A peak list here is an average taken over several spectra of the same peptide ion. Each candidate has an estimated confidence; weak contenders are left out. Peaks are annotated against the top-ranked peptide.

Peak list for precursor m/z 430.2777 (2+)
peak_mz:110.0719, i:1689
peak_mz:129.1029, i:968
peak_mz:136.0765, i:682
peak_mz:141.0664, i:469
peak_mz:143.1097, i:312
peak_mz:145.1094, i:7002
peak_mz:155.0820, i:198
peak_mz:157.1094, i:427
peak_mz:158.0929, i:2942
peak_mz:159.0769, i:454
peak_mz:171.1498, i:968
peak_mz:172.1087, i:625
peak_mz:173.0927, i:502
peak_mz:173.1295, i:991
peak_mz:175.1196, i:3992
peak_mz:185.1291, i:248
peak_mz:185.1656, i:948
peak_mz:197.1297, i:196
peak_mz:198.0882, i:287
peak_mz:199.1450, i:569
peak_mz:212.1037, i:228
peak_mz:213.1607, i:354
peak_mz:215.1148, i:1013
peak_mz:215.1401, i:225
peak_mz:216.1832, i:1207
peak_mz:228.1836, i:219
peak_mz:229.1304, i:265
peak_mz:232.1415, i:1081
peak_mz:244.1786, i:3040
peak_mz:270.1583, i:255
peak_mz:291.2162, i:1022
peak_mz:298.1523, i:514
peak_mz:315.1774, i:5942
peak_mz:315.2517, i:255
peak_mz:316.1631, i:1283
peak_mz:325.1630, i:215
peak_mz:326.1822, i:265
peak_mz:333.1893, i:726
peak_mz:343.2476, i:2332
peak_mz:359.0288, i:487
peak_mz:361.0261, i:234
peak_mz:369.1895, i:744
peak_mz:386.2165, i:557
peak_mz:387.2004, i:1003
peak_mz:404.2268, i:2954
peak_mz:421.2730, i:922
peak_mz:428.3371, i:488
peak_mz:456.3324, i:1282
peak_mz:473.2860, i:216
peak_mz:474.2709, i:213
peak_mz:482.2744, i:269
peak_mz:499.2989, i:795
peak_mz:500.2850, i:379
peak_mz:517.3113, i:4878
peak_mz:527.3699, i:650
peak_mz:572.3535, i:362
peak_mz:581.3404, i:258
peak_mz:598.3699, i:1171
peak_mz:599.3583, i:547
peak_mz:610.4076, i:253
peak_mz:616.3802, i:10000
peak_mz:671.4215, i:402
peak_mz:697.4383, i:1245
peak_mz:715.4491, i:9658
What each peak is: 175.1196 y1 +R, 232.1415 y2 +G, 333.1893 y3 +T, 404.2268 y4 +A, 517.3113 y5 +I, 616.3802 y6 +V, 244.1786 b1 +[iTRAQ4plex]-V, 343.2476 b2 +V, 456.3324 b3 +I, 527.3699 b4 +A, 157.1094 y1-H2O, 158.0929 y1-NH3, 215.1148 y2-NH3, 315.1774 y3-H2O, 316.1631 y3-NH3, 386.2165 y4-H2O, 387.2004 y4-NH3, 499.2989 y5-H2O, 500.2850 y5-NH3, 598.3699 y6-H2O, 599.3583 y6-NH3, 610.4076 b5-H2O, 216.1832 a1, 315.2517 a2, 428.3371 a3, 421.2730 precursor-H2O^2, 141.0664 int TG-H2O, 155.0820 int AT-H2O, 159.0769 int TG, 173.0927 int AT, 185.1291 int IA, 185.1656 int VI-CO, 213.1607 int VI, 145.1094 intact tag
Call: [iTRAQ4plex]-VVIATGR 0.99
Elemental formula: C35[13C]3H70N11[15N]O10
Backbone bonds with an ion: 6 of 6
Order taken from the database: none

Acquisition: The sample under study is from Plasmodium falciparum. Fragmentation was carried out by HCD.